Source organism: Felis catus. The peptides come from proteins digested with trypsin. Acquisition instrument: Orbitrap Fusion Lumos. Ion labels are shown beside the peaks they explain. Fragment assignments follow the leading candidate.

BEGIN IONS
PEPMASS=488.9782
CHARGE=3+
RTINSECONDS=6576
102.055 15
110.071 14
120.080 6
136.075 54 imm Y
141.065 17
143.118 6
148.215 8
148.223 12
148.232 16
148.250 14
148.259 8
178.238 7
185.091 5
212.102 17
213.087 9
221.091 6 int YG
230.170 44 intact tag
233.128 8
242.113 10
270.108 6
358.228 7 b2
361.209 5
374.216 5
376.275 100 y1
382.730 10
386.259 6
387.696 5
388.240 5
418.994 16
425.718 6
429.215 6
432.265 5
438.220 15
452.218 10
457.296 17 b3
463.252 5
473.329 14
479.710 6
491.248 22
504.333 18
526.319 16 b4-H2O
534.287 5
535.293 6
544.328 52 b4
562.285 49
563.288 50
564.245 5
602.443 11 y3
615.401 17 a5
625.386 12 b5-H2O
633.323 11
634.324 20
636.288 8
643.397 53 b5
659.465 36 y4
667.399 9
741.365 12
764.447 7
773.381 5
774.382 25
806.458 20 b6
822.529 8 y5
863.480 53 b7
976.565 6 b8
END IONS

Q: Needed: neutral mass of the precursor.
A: 1463.913 Da, from (m/z − 1.00728) × 3.

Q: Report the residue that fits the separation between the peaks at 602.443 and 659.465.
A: The spacing of 57.022 matches glycine (G), whose residue mass is 57.021.

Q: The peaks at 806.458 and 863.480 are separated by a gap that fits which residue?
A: That is a gap of 57.022, so it matches glycine (G) (residue mass 57.021).

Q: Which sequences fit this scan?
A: [TMT6plex]-AGVSVYGIIK[TMT6plex] (99%)